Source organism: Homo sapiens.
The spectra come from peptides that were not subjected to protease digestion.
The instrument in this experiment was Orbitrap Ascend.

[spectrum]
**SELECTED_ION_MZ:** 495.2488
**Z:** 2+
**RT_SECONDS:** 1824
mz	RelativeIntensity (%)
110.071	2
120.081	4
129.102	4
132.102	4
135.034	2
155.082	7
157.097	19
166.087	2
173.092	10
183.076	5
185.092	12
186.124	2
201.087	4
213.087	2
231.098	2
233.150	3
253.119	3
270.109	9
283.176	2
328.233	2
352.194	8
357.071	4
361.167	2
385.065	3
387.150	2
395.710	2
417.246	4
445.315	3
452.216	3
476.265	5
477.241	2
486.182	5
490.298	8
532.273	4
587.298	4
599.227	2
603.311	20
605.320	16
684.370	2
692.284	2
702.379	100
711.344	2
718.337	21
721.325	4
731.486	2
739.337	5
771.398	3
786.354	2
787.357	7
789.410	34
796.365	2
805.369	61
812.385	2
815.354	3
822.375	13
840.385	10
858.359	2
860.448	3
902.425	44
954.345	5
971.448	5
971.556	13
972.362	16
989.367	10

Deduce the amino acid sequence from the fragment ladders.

The neutral mass calculated from the precursor m/z 495.2488 and charge 2+ is 988.483 Da.

Stepping through the y ions from the C-terminus, beginning from water plus a proton (19.018):
y1 132.102: +113.084 = L/I
y2 233.150: +101.048 = T
y4 490.298: +257.148 = maybe E + K, or R + T; order not shown
y5 605.320: +115.022 = D
y6 702.379: +97.059 = P
y7 789.410: +87.031 = S
y8 860.448: +71.038 = A
How far from the last y ion to MH+? 129.04 = E

So far the sequence reads EASPD<gap 257.148>TL, with masses in place of the unread parts. L is written for L/I.

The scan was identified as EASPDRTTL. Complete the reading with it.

257.148 = RT (calculated 257.149)
Its calculated mass is 988.483 Da, and the precursor gives 988.483.

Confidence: 99%
Assignments:
132.102 y1
233.150 y2
490.298 y4
605.320 y5
702.379 y6
789.410 y7
860.448 y8
201.087 b2
684.370 y6-H2O
771.398 y7-H2O
183.076 b2-H2O
270.109 b3-H2O
739.337 b7-H2O
840.385 b8-H2O
173.092 a2
Probably co-isolated: SPSDADREL/2 at m/z 495.23, with b2 185.092, b4 387.150, y3 417.246, y4 532.273, y5 603.311, y6 718.337, y7 805.369, b8 858.359, y8 902.425